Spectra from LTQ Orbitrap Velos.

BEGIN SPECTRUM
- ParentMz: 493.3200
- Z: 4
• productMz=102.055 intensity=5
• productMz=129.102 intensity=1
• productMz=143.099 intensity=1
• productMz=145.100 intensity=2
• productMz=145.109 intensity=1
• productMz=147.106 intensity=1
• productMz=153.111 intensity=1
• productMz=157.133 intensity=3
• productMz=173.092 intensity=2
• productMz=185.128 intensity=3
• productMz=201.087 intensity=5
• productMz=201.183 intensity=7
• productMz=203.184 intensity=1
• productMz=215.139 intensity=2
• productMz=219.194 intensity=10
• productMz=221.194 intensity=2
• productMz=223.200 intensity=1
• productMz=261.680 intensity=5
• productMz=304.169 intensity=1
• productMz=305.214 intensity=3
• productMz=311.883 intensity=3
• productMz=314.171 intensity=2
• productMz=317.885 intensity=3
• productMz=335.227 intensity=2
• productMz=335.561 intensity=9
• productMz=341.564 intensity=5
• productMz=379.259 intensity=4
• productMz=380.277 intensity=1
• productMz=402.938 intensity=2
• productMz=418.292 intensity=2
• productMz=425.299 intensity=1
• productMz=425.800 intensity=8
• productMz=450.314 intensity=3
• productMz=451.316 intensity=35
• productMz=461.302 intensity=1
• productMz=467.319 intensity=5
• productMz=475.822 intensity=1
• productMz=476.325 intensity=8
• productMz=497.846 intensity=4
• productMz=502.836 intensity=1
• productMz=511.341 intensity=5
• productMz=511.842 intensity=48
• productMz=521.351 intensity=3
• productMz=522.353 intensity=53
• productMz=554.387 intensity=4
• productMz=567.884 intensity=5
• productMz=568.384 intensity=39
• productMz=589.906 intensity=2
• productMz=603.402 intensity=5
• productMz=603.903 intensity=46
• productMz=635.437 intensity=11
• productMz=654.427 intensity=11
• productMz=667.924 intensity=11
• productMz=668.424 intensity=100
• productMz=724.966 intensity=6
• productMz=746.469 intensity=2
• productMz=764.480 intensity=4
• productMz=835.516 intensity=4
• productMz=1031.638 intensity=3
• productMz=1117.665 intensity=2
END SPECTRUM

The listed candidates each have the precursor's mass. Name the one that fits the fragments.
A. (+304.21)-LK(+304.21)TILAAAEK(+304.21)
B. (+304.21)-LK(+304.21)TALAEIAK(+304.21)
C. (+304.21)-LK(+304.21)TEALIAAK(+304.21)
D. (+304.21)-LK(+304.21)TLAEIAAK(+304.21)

B fits best.

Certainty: 99%
Ions assigned: 668.424 [b7(2+)], 522.353 [y2], 511.842 [b4(2+)], 603.903 [b6(2+)], 568.384 [b5(2+)], 451.316 [y1], 635.437 [y3], 425.800 [b2(2+)], 476.325 [b3(2+)], 724.966 [b8(2+)], 201.087 [int. AE], 261.680 [y2(2+)], 102.055 [E immonium], 467.319 [b3-H2O(2+)], 764.480 [y4], 835.516 [y5], 185.128 [int. AL], 305.214 [whole tag], 157.133 [int. AL-CO], 314.171 [int. LAE], 746.469 [y4-H2O], 418.292 [b1], 173.092 [int. TA], 502.836 [b4-H2O(2+)]